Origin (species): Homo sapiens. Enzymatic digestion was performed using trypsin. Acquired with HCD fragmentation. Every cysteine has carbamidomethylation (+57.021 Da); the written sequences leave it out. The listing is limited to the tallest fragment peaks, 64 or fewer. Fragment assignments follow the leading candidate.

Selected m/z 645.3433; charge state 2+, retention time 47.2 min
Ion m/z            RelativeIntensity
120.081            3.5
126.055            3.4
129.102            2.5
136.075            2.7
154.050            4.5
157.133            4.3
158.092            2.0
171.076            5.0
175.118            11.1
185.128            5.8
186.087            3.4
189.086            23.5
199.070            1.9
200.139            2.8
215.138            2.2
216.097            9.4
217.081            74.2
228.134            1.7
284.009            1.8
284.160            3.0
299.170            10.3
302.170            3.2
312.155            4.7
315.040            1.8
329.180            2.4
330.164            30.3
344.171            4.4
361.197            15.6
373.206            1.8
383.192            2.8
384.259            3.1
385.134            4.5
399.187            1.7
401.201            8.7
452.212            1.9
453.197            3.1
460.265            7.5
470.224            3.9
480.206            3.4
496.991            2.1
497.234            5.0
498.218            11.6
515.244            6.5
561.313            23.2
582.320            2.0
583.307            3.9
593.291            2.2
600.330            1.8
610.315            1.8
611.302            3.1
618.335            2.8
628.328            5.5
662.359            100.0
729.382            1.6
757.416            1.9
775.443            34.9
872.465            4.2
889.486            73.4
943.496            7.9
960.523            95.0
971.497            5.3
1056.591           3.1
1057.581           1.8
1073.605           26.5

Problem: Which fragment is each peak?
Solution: 175.12 y1 +R, 361.20 y2 +W, 460.27 y3 +V, 561.31 y4 +T, 662.36 y5 +T, 775.44 y6 +I, 889.49 y7 +N, 960.52 y8 +A, 1073.61 y9 +I, 217.08 b2 +SQ(+0.98), 330.16 b3 +I, 401.20 b4 +A, 515.24 b5 +N, 628.33 b6 +I, 729.38 b7 +T, 158.09 y1-NH3, 344.17 y2-NH3, 872.47 y7-NH3, 943.50 y8-NH3, 199.07 b2-H2O, 312.16 b3-H2O, 383.19 b4-H2O, 497.23 b5-H2O, 498.22 b5-NH3, 610.32 b6-H2O, 611.30 b6-NH3, 189.09 a2, 302.17 a3, 373.21 a4, 600.33 a6, 157.13 IA-CO internal, 185.13 IA internal, 186.09 AN internal, 200.14 NI-CO internal, 215.14 IT internal, 228.13 NI internal, 299.17 IAN internal, 329.18 NIT internal

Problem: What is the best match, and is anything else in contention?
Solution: SQ(+0.98)IANITTVWR
Confidence: 0.99

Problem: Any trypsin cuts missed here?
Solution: Zero.

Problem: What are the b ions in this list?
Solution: b2, b3, b4, b5, b6 and b7.

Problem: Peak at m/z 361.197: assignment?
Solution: For m/z 361.197, the assignment is y2: the last 2 residues (WR), charge 1+.